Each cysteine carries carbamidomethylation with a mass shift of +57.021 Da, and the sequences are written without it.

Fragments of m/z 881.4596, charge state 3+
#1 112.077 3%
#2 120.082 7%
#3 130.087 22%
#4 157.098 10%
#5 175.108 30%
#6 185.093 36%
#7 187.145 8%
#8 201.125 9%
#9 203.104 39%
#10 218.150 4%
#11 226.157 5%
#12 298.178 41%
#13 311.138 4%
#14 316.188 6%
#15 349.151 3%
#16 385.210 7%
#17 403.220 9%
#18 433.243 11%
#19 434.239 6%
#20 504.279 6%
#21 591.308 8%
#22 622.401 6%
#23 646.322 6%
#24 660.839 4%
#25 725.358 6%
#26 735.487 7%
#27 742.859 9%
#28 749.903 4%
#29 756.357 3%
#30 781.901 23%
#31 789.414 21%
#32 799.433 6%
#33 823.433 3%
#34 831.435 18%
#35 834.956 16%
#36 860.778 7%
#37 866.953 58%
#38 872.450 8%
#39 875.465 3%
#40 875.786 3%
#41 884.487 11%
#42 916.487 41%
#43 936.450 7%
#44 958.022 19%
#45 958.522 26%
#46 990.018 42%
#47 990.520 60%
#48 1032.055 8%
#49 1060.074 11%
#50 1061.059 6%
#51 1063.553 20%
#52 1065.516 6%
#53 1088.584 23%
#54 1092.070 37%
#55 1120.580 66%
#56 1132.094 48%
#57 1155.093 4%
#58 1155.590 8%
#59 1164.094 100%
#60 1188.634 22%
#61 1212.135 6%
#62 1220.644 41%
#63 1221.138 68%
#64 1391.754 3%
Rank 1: TTLSGGFFVAVIERVEM(+15.99)PTSASQAK (confidence 0.99)
Elemental formula: C116H188N30O38S; Calculated monoisotopic mass: 2641.3422 Da; Intensity explained: 91%; Protein's organism: Homo sapiens; Residues the ladder does not order: R14-E16, P18-T19, S22-Q23, A24-K25
Annotated peaks: immonium F = 120.082, y1-NH3+ = 130.087, a2+ = 175.108, b2-H2O+ = 185.093, y2-NH3+ = 201.125, b2+ = 203.104, y2+ = 218.150, b3-H2O+ = 298.178, b3+ = 316.188, internal SGGF = 349.151, b4-H2O+ = 385.210, b4+ = 403.220, y4+ = 433.243, y5+ = 504.279, y6+ = 591.308, b7-H2O+ = 646.322, y12++ = 660.839, y13++ = 725.358, y14-CH4SO++ = 749.903, y14++ = 781.901, y8+ = 789.414, y15-CH4SO++ = 799.433, y15++ = 831.435, y16-CH4SO++ = 834.956, y16++ = 866.953, y9-CH4SO+ = 872.450, precursor-NH3+++ = 875.786, y17-CH4SO++ = 884.487, y17++ = 916.487, y9+ = 936.450, y18-CH4SO++ = 958.022, y18-CH4SO++ 13C = 958.522, y18++ = 990.018, y18++ 13C = 990.520, y20-CH4SO++ = 1060.074, y19++ = 1063.553, y21-CH4SO++ = 1088.584, y20++ = 1092.070, y21++ = 1120.580, y22-CH4SO++ = 1132.094, y22-H2O++ = 1155.093, y22-NH3++ = 1155.590, y22++ = 1164.094, y23-CH4SO++ = 1188.634, y23++ = 1220.644, y23++ 13C = 1221.138

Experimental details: Source species: Homo sapiens. Enzymatic digestion was performed using trypsin. Fragmentation mode: HCD.